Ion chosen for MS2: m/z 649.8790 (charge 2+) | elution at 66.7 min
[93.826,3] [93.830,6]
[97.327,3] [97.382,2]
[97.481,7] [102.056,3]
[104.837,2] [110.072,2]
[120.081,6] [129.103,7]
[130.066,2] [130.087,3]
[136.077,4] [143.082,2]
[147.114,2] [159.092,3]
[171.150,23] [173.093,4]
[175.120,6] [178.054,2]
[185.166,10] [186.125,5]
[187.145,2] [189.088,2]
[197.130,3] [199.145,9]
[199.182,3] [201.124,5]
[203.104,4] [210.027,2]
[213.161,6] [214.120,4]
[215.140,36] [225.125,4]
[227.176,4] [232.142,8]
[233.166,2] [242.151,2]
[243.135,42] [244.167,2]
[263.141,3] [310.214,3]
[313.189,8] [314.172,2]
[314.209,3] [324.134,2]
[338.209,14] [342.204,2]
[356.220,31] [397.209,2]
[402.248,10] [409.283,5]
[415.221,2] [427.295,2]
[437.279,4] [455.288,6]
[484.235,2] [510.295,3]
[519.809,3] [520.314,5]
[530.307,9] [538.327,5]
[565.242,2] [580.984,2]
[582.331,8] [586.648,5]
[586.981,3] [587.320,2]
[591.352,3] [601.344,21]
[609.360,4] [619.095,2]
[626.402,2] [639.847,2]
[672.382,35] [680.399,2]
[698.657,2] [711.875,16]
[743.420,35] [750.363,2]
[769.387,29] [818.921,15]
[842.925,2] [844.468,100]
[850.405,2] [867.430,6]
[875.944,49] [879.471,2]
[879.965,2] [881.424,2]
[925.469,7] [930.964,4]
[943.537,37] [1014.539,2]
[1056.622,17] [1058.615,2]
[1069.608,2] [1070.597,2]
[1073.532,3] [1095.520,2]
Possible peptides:
  EIIVTAAAQGIGR (99%)
Elemental formula: C56H99N17O18
Calculated monoisotopic mass: 1297.7354 Da
Cleavages seen: 10 of 12
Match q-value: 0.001
Stretches of unproven order: E1-I2, G10-I11
Matched peaks:
mz,ion
175.120,y1
232.142,y2
402.248,y4
530.307,y5
601.344,y6
672.382,y7
743.420,y8
844.468,y9
943.537,y10
1056.622,y11
243.135,b2
356.220,b3
455.288,b4
519.809,y11-18(2+)
225.125,b2-18
338.209,b3-18
437.279,b4-18
538.327,b5-18
609.360,b6-18
680.399,b7-18
102.056,a1
215.140,a2
427.295,a4
143.082,internal-AA
173.093,internal-TA
185.166,internal-IV-28
199.182,internal-II-28
201.124,internal-VT
213.161,internal-IV
214.120,internal-AAA
227.176,internal-II
314.209,internal-IVT

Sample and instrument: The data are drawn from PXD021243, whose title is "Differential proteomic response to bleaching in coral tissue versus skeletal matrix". The study compares how the proteome of coral tissue and skeletal matrix of Montipora capitata responds to thermal bleaching. Colonies were split into clonal halves kept at ambient (about 25 °C) or raised (about 30 °C) temperature. The runs deposited here are skeletal matrix samples from non-bleached corals. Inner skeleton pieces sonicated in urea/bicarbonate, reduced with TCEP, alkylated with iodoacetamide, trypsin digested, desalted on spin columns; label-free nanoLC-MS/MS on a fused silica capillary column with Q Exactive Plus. Conditions of this sample: organism: Montipora capitata; material: skeletal matrix; treatment: non-bleached. Protease for the digest: trypsin. The peptide ions were fragmented by HCD.